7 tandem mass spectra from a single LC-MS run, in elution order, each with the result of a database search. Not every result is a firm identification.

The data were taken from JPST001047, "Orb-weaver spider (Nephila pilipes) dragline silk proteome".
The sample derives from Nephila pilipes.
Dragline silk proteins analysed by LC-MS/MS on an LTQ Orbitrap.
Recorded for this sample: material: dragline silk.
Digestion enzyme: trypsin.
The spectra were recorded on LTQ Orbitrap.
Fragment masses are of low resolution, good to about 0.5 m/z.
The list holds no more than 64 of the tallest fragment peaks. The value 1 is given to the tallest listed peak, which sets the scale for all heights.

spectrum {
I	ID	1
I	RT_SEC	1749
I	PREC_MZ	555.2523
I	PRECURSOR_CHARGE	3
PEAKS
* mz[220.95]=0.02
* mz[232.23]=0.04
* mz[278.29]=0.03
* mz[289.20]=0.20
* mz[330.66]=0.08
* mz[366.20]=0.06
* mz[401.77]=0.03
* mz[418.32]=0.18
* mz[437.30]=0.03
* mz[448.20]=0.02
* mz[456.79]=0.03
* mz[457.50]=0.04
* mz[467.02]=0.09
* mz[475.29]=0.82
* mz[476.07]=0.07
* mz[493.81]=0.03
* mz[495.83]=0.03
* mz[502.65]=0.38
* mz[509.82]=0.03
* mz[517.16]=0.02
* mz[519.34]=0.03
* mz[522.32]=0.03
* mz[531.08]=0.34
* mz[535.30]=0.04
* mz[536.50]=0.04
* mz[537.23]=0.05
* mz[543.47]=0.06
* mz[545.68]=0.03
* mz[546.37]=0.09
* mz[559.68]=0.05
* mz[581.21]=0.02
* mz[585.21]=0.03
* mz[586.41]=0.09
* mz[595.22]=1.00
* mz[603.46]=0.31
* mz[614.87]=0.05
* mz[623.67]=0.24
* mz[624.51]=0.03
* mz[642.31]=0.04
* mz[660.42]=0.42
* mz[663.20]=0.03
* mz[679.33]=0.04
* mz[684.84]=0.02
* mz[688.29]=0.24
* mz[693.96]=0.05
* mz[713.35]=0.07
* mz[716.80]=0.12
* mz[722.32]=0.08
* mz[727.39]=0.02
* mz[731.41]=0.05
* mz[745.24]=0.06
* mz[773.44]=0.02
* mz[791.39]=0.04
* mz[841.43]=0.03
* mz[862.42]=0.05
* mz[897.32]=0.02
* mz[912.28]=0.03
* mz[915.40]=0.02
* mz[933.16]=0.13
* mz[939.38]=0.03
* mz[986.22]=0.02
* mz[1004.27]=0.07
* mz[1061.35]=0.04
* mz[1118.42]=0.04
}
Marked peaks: 232.23 = y2 +GR, 289.20 = y3 +G, 418.32 = y4 +E, 475.29 = y5 +G, 546.37 = y6 +A, 603.46 = y7 +G, 660.42 = y8 +G, 731.41 = y9 +A, 401.77 = y10^2 +A, 437.30 = y11^2 +A, 693.96 = y18^2, 722.32 = y19^2 +G, 278.29 = b3 +GYG, 448.20 = b5 +P[Oxidation]G, 535.30 = b6 +S, 791.39 = b10, 862.42 = b11 +A, 467.02 = b12^2 +A, 502.65 = b13^2 +A, 531.08 = b14^2 +G, 595.22 = b16^2 +GA, 623.67 = b17^2 +G, 688.29 = b18^2 +E, 716.80 = b19^2 +G, 773.44 = b10-H2O, 493.81 = b13-H2O^2, 522.32 = b14-H2O^2, 614.87 = b17-H2O^2, 586.41 = b16-H2O^2 or y7-NH3
Top candidate: GYGP[Oxidation]GSGAGAAAAGGAGEGGR - 70%

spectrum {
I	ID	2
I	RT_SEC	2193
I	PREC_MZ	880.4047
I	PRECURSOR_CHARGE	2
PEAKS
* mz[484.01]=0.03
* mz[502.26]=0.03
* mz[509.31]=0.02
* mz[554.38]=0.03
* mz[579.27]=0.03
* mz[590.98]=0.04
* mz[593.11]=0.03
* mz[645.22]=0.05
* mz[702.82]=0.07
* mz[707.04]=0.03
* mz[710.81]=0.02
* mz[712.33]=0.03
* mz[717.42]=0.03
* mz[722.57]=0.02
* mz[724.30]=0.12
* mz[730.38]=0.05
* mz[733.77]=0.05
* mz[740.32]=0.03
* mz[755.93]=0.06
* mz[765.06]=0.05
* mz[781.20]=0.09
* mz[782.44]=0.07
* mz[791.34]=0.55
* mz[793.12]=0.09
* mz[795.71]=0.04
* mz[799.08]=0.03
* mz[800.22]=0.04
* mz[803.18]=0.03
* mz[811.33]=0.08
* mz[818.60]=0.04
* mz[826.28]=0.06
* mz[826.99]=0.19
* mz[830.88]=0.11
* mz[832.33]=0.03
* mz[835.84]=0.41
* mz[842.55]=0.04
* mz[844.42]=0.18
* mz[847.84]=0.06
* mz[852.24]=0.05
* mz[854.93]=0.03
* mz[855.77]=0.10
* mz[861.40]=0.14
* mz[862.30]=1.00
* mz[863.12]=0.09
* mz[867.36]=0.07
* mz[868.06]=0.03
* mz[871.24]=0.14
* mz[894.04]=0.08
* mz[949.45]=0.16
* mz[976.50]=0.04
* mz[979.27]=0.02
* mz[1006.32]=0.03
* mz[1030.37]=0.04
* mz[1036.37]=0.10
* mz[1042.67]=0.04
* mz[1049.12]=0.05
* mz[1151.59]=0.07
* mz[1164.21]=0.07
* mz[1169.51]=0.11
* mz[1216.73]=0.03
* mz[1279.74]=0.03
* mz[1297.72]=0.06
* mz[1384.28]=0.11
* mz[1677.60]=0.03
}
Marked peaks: 811.33 = y10, 1036.37 = y13 +GPA, 724.30 = b7, 781.20 = b8 +G, 949.45 = b10 +PA, 1006.32 = b11 +G, 1169.51 = b12 +Y, 579.27 = b6-NH3, 861.40 = b9-NH3, 1151.59 = b12-H2O, 871.24 = p-H2O^2
Top candidate: QQGPGQQGPAGYGASGSAAA - 90%
Mass error: +1.5 ppm

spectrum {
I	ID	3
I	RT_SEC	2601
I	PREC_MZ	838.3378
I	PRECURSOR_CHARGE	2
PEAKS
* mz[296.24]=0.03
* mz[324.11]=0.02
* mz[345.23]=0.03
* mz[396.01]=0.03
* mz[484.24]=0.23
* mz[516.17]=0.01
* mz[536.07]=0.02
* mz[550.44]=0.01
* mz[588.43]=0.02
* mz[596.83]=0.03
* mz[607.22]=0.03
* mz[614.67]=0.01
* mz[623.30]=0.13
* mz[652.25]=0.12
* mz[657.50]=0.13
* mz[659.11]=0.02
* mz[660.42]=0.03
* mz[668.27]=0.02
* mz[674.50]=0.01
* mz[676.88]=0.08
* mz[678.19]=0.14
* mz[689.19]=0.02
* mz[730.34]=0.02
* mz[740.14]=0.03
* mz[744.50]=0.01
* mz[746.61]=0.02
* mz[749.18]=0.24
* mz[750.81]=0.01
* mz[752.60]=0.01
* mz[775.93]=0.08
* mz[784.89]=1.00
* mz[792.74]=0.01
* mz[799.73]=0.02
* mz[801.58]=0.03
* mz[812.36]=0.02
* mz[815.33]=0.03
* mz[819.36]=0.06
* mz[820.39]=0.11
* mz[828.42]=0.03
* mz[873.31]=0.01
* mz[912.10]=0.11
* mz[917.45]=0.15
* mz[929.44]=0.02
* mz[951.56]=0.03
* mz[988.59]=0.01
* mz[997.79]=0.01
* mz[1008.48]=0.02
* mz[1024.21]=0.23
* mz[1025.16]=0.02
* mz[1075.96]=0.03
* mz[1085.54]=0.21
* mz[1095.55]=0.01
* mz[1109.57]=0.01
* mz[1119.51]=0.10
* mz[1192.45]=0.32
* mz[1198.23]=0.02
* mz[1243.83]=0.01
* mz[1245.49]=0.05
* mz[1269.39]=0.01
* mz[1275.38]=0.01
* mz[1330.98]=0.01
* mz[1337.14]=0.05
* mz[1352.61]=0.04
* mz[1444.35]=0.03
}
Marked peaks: 345.23 = y3 +IGR, 1024.21 = y8, 1192.45 = y10 +PA, 596.83 = y10^2, 1352.61 = y11 +C[Carbamidomethyl], 676.88 = y11^2, 324.11 = b2 +C[Carbamidomethyl]Y, 484.24 = b3 +C[Carbamidomethyl], 652.25 = b5 +PA, 1444.35 = b11, 730.34 = y6-H2O, 296.24 = a2, 1025.16 = y8 isotope
Top candidate: C[Carbamidomethyl]YC[Carbamidomethyl]PAP[Oxidation]YC[Carbamidomethyl]QDIGR - 70%

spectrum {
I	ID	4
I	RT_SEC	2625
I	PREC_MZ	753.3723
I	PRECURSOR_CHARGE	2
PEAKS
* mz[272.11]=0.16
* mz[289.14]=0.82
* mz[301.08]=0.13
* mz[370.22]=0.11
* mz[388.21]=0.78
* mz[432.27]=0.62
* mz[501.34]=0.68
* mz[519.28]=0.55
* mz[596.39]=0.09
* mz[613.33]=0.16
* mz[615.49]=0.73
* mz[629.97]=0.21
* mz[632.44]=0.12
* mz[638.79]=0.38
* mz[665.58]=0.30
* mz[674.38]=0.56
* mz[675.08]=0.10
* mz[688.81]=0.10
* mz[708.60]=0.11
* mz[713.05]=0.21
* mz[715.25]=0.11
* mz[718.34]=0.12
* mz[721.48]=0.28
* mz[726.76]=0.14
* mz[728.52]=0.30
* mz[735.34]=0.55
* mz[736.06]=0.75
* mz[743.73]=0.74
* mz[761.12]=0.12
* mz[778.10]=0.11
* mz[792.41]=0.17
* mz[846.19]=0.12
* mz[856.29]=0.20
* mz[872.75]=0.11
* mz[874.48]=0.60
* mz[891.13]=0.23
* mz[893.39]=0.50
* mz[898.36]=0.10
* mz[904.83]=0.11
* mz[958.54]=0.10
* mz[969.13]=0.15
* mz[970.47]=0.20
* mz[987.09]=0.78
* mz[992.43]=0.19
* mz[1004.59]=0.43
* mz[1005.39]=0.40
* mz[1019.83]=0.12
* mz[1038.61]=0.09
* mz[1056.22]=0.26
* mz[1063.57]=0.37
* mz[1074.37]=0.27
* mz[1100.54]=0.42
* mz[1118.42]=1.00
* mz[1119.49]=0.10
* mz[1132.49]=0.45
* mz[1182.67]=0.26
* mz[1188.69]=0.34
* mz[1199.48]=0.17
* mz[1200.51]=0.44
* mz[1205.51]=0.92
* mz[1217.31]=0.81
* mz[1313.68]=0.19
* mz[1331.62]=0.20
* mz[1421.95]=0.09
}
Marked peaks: 289.14 = y2 +NR, 501.34 = y4 +LV, 615.49 = y5 +N, 728.52 = y6 +L, 1004.59 = y8 +EM[Oxidation], 1205.51 = y10 +SN, 638.79 = y11^2 +A, 674.38 = y12^2 +A, 301.08 = b4, 778.10 = b8, 1217.31 = b12, 1331.62 = b13 +N, 272.11 = y2-NH3, 629.97 = y11-H2O^2, 613.33 = b7-H2O, 761.12 = b8-NH3, 1199.48 = b12-H2O, 1313.68 = b13-H2O, 370.22 = b5-H2O or y3-H2O, 388.21 = y3 or b5, 1118.42 = y9 or b11
Top candidate: SAAASNEM[Oxidation]LNLVNR - 99%
Mass error: -0.2 ppm | From protein: Major ampullate spidroin 3B variant 1 (MaSp3B1, A0A8X6QY90) | Location: 548-561

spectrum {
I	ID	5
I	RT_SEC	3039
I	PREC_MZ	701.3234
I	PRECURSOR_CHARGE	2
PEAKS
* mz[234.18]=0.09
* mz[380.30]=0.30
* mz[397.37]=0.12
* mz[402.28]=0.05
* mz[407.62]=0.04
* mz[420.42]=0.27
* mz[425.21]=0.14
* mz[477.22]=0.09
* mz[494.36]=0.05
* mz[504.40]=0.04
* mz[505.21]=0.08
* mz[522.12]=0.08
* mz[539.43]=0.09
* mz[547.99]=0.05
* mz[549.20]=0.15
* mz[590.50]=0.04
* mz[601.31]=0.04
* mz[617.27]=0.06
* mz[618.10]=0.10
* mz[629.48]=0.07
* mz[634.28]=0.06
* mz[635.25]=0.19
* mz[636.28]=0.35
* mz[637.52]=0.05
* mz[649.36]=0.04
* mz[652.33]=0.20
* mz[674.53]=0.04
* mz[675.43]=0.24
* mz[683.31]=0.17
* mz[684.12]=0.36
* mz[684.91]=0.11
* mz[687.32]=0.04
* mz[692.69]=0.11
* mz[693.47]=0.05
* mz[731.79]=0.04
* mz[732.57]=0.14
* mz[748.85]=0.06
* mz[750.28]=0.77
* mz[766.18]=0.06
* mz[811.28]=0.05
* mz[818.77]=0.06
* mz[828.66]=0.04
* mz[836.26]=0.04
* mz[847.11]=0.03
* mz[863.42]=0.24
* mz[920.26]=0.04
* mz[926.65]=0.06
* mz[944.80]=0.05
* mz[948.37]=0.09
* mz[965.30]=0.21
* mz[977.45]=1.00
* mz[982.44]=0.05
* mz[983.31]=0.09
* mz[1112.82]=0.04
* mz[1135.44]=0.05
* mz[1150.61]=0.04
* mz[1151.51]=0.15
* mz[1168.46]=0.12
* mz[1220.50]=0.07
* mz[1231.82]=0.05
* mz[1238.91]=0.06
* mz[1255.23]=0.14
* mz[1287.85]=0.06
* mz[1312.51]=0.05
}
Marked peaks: 234.18 = y2 +SK, 549.20 = y4 +EW, 636.28 = y5 +S, 750.28 = y6 +N, 863.42 = y7 +L, 977.45 = y8 +N, 425.21 = b5, 652.33 = b7 +NL, 766.18 = b8 +N, 982.44 = b10 +SE, 1168.46 = b11 +W, 402.28 = y3-H2O, 522.12 = b6-NH3, 634.28 = b7-H2O, 635.25 = b7-NH3, 836.26 = b9-NH3, 965.30 = b10-NH3, 1150.61 = b11-H2O, 1151.51 = b11-NH3
Top candidate: NGN[Ammonia-loss]GVNLNSEWSK - 40% or N[Ammonia-loss]GNGVNLNSEWSK - 30%

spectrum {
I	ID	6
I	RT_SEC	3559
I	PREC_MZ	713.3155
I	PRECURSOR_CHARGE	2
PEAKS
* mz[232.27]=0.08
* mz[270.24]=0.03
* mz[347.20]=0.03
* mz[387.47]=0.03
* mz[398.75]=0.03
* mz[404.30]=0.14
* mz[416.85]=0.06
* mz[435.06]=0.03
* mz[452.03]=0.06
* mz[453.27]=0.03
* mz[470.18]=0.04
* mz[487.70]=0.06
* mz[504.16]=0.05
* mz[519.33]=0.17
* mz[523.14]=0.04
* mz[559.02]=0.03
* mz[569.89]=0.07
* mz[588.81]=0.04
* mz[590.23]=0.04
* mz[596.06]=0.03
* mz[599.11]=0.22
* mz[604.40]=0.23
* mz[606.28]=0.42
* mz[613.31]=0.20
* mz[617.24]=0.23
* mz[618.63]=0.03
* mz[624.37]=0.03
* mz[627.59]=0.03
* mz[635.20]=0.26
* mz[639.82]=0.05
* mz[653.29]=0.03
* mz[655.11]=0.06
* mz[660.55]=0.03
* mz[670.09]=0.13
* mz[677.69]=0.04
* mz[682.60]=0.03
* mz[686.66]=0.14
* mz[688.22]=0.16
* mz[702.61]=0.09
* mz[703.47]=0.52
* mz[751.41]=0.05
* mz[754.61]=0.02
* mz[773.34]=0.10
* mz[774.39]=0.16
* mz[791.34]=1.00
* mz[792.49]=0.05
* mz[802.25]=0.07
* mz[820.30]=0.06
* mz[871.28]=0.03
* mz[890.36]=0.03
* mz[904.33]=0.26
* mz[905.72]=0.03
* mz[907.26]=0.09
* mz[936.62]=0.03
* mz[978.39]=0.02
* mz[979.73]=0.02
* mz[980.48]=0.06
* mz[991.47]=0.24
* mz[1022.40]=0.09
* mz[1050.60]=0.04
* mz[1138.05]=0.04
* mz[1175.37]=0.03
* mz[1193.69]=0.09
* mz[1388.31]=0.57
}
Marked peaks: 232.27 = y2 +GR, 347.20 = y3 +N[Deamidated], 404.30 = y4 +G, 519.33 = y5 +D, 606.28 = y6 +S, 791.34 = y8 +AN, 904.33 = y9 +I, 991.47 = y10 +S, 569.89 = y11^2 +F, 613.31 = y12^2 +S, 435.06 = b4, 635.20 = b6 +SI, 820.30 = b8 +AN, 907.26 = b9 +S, 1022.40 = b10 +D, 773.34 = y8-H2O, 774.39 = y8-NH3, 604.40 = y12-H2O^2, 270.24 = b3-H2O, 504.16 = b5-H2O, 617.24 = b6-H2O, 688.22 = b7-H2O, 802.25 = b8-H2O, 890.36 = b9-NH3
Top candidate: AESFSIANSDGN[Deamidated]GR - 90%
Mass error: -0.2 ppm | From protein: Uncharacterized protein (NPIL_72661, A0A8X6MMH5) | Location: 830-843

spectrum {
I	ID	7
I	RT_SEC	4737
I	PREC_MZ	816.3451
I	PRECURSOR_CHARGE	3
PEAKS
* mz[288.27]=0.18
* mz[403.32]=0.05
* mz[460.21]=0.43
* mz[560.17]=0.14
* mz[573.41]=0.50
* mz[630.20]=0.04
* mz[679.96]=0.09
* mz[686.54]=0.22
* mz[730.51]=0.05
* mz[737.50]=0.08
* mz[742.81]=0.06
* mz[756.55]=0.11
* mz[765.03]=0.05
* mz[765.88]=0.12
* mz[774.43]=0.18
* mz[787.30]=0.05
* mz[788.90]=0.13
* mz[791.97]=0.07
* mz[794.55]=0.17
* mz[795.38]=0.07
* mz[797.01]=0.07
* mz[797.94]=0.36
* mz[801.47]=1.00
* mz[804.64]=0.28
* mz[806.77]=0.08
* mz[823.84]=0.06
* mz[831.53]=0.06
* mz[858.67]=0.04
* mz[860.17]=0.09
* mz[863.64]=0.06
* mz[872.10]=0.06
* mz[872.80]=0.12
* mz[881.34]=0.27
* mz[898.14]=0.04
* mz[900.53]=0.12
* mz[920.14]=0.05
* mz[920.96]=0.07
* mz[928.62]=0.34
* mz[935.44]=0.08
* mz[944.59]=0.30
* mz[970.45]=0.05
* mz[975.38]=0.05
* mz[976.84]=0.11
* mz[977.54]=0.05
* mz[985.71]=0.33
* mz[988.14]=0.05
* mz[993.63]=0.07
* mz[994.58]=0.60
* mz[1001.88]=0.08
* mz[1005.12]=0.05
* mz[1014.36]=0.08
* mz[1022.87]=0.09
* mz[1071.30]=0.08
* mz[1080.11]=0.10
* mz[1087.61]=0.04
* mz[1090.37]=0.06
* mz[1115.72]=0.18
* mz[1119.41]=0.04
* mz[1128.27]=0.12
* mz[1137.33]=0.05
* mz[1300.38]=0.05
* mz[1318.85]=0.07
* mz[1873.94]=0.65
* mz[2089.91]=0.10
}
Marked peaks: 288.27 = y2 +LR, 403.32 = y3 +D, 460.21 = y4 +G, 573.41 = y5 +L, 686.54 = y6 +I, 801.47 = y7 +D, 900.53 = y8 +V, 794.55 = y14^2, 858.67 = y15^2 +Q, 944.59 = y17^2 +N[Deamidated]G, 1001.88 = y18^2 +D, 2089.91 = y19 +S, 560.17 = b5, 860.17 = b8 +N[Deamidated]GQ, 975.38 = b9 +D, 1090.37 = b10 +D, 774.43 = b14^2, 823.84 = b15^2 +V, 881.34 = b16^2 +D, 994.58 = b18^2 +IL, 1022.87 = b19^2 +G, 1137.33 = b21^2 +DL, 935.44 = y17-H2O^2, 928.62 = b17-H2O^2, 985.71 = b18-H2O^2, 1071.30 = b20-H2O^2
Top candidate: DNQSDN[Deamidated]GQDDNDNNVDILGDLR - 80% or DNQSDNGQ[Deamidated]DDNDNNVDILGDLR - 10%
From protein: Uncharacterized protein (NPIL_72661, A0A8X6MMH5) | Location: 550-571